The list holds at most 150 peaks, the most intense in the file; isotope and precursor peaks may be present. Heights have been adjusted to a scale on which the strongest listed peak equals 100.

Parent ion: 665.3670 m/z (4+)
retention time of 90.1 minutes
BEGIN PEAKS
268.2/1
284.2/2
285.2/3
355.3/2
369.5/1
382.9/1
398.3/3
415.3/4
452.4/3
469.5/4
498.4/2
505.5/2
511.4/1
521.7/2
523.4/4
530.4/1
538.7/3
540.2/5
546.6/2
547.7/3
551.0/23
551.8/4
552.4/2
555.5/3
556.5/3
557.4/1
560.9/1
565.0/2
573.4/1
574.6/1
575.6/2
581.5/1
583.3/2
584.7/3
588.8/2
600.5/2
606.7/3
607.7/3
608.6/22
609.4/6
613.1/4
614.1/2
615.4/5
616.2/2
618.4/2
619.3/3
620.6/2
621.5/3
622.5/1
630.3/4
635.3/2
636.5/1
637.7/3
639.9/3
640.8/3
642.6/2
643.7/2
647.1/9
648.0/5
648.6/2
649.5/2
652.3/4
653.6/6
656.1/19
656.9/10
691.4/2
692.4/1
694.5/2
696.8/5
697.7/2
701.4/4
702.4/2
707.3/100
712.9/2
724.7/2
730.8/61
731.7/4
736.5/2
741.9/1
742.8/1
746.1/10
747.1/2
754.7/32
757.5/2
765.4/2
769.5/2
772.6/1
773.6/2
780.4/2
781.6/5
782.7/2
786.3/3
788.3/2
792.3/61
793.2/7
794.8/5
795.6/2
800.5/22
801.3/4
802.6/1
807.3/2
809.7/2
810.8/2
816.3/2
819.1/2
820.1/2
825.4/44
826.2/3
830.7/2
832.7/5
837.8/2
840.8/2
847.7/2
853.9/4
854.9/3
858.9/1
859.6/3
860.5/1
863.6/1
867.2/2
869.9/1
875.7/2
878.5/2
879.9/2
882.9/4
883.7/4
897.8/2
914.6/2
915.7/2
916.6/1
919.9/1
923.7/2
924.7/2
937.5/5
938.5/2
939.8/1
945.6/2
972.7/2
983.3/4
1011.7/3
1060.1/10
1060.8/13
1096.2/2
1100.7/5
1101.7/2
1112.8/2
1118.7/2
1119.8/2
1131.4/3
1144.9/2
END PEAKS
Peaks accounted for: 1060.1 -> y19^2; 707.3 -> y19^3; 754.7 -> y21^3 +AA; 792.3 -> y22^3 +L; 825.4 -> y23^3 +V; 285.2 -> b3 +GQV; 398.3 -> b4 +L; 540.2 -> b6 +AA; 656.1 -> y17^3 or y11-18^2; 730.8 -> b15^2 or y20^3
Best candidate: GQVLAAPGSITPHTEFK(+8.01)AEVYVLSK(+8.01)
Certainty: firm, 98%
Monoisotopic mass: 2657.4400 Da
Precursor error: -0.4 ppm
Cleavages seen: 4 of 24
Protein: Elongation factor Tu (tuf, A6QEK0)
Order not fixed by the main ion series: G1-Q2, P7-K25

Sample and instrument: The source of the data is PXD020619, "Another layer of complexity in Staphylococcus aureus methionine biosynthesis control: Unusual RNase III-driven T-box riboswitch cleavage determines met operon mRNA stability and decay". In terms of species, the sample is from Staphylococcus aureus subsp. aureus str. Newman. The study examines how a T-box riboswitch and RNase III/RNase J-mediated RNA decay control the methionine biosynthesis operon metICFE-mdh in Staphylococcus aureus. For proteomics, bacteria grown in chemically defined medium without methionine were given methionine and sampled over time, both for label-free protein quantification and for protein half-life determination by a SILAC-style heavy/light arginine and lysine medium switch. Enzyme used for proteolysis: trypsin. Fragmentation was carried out by CID. MS2 resolution: low (0.5 m/z tolerance).